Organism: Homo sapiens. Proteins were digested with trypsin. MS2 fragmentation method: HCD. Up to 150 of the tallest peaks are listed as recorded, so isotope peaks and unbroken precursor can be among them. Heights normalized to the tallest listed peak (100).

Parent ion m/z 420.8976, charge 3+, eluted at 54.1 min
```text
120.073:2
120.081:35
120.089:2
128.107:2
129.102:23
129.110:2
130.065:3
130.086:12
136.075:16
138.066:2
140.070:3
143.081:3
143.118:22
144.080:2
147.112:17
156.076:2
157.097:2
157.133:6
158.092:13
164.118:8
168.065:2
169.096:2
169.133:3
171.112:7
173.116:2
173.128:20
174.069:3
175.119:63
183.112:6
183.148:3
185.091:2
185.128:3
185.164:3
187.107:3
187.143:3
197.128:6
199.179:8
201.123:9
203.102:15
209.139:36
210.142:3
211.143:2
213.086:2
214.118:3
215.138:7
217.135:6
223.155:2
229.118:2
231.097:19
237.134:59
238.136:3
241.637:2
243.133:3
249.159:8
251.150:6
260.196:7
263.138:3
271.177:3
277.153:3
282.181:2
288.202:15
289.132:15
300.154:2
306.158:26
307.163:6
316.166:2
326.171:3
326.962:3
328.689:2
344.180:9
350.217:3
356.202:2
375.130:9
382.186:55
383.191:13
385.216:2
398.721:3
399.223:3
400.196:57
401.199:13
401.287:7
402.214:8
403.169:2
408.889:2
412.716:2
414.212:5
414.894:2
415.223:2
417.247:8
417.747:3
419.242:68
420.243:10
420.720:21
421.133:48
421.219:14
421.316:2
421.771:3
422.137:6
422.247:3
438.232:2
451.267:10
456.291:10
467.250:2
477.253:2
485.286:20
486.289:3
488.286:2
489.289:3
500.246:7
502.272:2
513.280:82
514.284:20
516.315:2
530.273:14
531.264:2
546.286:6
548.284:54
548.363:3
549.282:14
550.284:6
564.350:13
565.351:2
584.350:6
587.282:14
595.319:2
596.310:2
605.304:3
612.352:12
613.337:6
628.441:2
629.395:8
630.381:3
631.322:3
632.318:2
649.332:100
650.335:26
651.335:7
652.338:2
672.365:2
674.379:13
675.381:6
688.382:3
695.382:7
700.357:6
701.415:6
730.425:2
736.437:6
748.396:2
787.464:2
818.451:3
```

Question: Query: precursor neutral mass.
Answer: 1259.671 Da, obtained as 3 × (m/z − 1.00728).

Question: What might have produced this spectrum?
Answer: HVYLVTELMR
Chance of being right: 0.99

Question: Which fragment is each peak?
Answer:
175.12: y1+
306.16: y2+
419.24: y3+
548.28: y4+
649.33: y5+
748.40: y6+
237.13: b2+
400.20: b3+
513.28: b4+
612.35: b5+
158.09: y1-NH3+
289.13: y2-NH3+
402.21: y3-NH3+
530.27: y4-H2O+
631.32: y5-H2O+
316.17: y5-H2O++
382.19: b3-H2O+
695.38: b6-H2O+
412.72: b7-H2O++
209.14: a2+
485.29: a4+
584.35: a5+
414.89: precursor-H2O+++
415.22: precursor-NH3+++
173.13: internal-VT-CO
183.11: internal-VT-H2O
201.12: internal-VT
203.10: internal-TE-CO
213.09: internal-TE-H2O
215.14: internal-EL-CO
231.10: internal-TE
243.13: internal-EL
249.16: internal-YL-CO
263.14: internal-VY
277.15: internal-YL
326.17: internal-TEL-H2O
344.18: internal-TEL
136.08: immonium Y
210.14: a2+ isotope
238.14: b2+ isotope
307.16: y2+ isotope
383.19: b3-H2O+ isotope
401.20: b3+ isotope
420.24: y3+ isotope
486.29: a4+ isotope
514.28: b4+ isotope
549.28: y4+ isotope
550.28: y4+ 2nd isotope
650.34: y5+ isotope
651.34: y5+ 2nd isotope
652.34: y5+ 3rd isotope

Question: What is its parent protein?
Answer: Ribosomal protein S6 kinase alpha-1 (RPS6KA1, Q15418), residues 484 to 493.